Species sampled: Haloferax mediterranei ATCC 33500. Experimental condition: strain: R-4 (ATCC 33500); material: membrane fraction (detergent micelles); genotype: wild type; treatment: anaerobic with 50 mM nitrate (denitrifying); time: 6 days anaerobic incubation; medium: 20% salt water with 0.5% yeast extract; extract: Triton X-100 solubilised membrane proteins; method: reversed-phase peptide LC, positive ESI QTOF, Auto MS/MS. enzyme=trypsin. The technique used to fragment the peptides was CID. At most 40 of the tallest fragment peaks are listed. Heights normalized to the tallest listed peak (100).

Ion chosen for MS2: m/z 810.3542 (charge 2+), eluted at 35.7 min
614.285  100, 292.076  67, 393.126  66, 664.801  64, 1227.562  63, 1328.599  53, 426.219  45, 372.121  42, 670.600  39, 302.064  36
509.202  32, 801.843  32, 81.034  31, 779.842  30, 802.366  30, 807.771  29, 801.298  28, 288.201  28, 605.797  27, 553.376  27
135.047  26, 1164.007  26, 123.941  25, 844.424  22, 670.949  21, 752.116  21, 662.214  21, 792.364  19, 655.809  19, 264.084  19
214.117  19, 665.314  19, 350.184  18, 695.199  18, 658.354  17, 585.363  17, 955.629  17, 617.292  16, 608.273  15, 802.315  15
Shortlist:
- C[Carbamidomethyl]MTPN[Deamidated]GGGGEPTGDLR (35%)
- another sequence or form (65%)
Precursor neutral mass: 1618.694 Da
Assignments: 264.08 a2+ | 288.20 y2+ | 292.08 b2+ | 393.13 b3+ | 614.29 y13++ | 655.81 y14-H2O++ | 658.35 y6+ | 662.21 b6+ | 664.80 y14++ | 801.84 precursor-NH3++ | 844.42 y8+ | 1227.56 y13+ | 1328.60 y14+